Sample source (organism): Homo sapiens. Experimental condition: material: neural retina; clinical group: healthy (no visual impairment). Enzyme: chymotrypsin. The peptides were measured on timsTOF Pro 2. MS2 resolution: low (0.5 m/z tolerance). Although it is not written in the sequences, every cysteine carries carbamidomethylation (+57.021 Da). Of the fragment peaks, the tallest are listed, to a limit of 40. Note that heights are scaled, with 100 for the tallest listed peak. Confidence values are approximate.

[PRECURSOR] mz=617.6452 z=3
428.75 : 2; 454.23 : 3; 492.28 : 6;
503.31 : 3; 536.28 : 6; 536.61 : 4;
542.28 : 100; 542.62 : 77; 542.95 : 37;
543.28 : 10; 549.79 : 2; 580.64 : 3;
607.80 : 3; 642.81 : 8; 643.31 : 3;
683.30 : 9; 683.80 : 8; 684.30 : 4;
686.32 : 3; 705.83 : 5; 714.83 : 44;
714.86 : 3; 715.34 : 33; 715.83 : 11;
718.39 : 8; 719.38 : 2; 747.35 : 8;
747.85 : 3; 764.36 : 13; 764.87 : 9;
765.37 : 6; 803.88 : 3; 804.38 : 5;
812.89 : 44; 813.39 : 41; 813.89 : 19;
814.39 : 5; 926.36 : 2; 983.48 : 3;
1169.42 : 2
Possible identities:
1) LLPVGSADDGAHSQNEKL, probability 99%
Formula: C78H127N23O29
Calculated monoisotopic mass: 1849.9170 Da
Error: -1.7 ppm
Explained intensity: 45%
Cleavages seen: 10 of 17
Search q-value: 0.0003
Observed mass: 1849.914 Da
Fragment ions:
428.75 : 2 ?; 454.23 : 3 b10-H2O^2; 492.28 : 6 y9^2;
503.31 : 3 y4; 536.28 : 6 ?; 536.61 : 4 ?;
542.28 : 100 y16^3; 542.62 : 77 ?; 542.95 : 37 ?;
543.28 : 10 ?; 549.79 : 2 y10^2; 580.64 : 3 ?;
607.80 : 3 ?; 642.81 : 8 y12^2; 643.31 : 3 ?;
683.30 : 9 ?; 683.80 : 8 ?; 684.30 : 4 ?;
686.32 : 3 y13^2; 705.83 : 5 y14-H2O^2; 714.83 : 44 y14^2;
714.86 : 3 ?; 715.34 : 33 ?; 715.83 : 11 ?;
718.39 : 8 y6; 719.38 : 2 y6+i; 747.35 : 8 ?;
747.85 : 3 ?; 764.36 : 13 y15^2; 764.87 : 9 ?;
765.37 : 6 ?; 803.88 : 3 y16-H2O^2; 804.38 : 5 ?;
812.89 : 44 y16^2; 813.39 : 41 ?; 813.89 : 19 ?;
814.39 : 5 ?; 926.36 : 2 y8; 983.48 : 3 y9;
1169.42 : 2 ?